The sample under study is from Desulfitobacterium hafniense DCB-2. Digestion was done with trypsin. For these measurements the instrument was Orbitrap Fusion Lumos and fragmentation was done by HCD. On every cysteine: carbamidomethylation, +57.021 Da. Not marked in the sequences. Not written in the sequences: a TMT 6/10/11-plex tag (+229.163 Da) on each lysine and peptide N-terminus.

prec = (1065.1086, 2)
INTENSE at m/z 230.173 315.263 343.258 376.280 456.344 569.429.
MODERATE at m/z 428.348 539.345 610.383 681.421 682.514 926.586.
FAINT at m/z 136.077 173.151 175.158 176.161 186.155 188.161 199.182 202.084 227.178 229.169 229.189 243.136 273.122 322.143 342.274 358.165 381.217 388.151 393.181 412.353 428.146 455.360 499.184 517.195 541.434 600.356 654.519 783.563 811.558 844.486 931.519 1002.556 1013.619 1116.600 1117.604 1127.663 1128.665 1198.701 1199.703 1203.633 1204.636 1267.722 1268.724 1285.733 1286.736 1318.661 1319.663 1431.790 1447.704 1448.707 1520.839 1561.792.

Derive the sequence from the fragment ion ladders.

The precursor appears at m/z 1065.1086 with charge 2+; its neutral mass is 2128.203 Da.

y ions, from the C-terminus, starting at water plus a proton (19.018):
y1 376.280: +357.262 = K(+229.16)
y2 539.345: +163.065 = Y
y3 610.383: +71.038 = A
y4 681.421: +71.038 = A
y5 844.486: +163.065 = Y
y6 931.519: +87.033 = S
y7 1002.556: +71.037 = A
y8 1116.600: +114.044 = N
y9 1203.633: +87.033 = S
y10 1318.661: +115.028 = D
y11 1447.704: +129.043 = E
Delta mass, final y ion to intact peptide (MH+): 681.51 = a gap (residues unknown)

For the b series, read from the N-terminus and start from a proton (1.007):
b1 343.258: +342.251 = L/I with the terminal +229.16
b2 456.344: +113.086 = L/I
b3 569.429: +113.085 = L/I
b4 682.514: +113.085 = L/I
b5 811.558: +129.044 = E
b6 926.586: +115.028 = D
b7 1013.619: +87.033 = S
b8 1127.663: +114.044 = N
b9 1198.701: +71.038 = A
b10 1285.733: +87.032 = S

Sequence matched: LLLIEDSNASYAAYK (theoretical mass 2128.182 Da). Note that the steps do not separate L from I.

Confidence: 0.99
Peaks accounted for: {"136.077": "Y immonium", "199.182": "LL-CO internal", "202.084": "SN internal", "227.178": "LL internal", "230.173": "cleaved tag", "243.136": "IE internal", "273.122": "SNA internal", "315.263": "a1", "322.143": "ASY internal", "343.258": "b1", "358.165": "IED internal", "376.280": "y1", "388.151": "DSNA internal", "393.181": "ASYA internal", "428.348": "a2", "456.344": "b2", "539.345": "y2", "541.434": "a3", "569.429": "b3", "610.383": "y3", "654.519": "a4", "681.421": "y4", "682.514": "b4", "783.563": "a5", "811.558": "b5", "844.486": "y5", "926.586": "b6", "931.519": "y6", "1002.556": "y7", "1013.619": "b7", "1116.600": "y8", "1117.604": "y8 13C", "1127.663": "b8", "1128.665": "b8 13C", "1198.701": "b9", "1199.703": "b9 13C", "1203.633": "y9", "1204.636": "y9 13C", "1267.722": "b10-H2O", "1285.733": "b10", "1286.736": "b10 13C", "1318.661": "y10", "1319.663": "y10 13C", "1447.704": "y11"}